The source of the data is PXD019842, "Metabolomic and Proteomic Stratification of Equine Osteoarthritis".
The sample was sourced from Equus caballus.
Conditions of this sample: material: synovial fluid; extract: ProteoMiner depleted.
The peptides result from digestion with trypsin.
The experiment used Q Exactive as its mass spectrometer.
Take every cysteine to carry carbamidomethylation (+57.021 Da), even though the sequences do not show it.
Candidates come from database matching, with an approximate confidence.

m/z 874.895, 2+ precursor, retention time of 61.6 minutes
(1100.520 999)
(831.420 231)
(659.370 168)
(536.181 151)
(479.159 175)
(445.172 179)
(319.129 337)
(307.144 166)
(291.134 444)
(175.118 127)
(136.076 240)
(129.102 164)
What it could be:
1) [Delta:H(2)C(2)]-EYCGIPGDGDEELLR, 90%
Calculated mass: 1747.7723 Da; Intensity explained: 85%; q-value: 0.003
Assigned peaks: 136.08: immonium Y, 175.12: y1, 291.13: a2, 319.13: b2, 479.16: b3, 536.18: b4, 659.37: y5, 831.42: y7, 1100.52: y10